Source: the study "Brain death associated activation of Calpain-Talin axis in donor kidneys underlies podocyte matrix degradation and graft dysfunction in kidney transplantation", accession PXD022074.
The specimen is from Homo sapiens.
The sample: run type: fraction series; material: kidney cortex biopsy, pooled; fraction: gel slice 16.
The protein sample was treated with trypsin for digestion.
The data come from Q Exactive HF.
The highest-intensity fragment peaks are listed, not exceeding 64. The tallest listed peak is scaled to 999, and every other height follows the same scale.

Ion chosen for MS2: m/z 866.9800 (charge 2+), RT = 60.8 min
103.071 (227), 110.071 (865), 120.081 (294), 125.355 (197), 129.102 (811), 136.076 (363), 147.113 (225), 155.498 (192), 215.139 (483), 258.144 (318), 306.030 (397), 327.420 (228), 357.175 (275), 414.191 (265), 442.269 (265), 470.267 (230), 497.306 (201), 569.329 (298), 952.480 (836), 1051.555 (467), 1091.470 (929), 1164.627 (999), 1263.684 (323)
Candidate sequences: {"[+26.0157]-SKDIVLVAYSALGSQR": 0.35, "other": 0.65}
Observed mass: 1731.945 Da
Annotated peaks: 952.480 y9+ | 1051.555 y10+ +V | 1164.627 y11+ +L | 1263.684 y12+ +V | 357.175 b3+ +[+26.0157]-SKD | 470.267 b4+ +I | 569.329 b5+ +V | 258.144 int. LGS | 136.076 immonium Y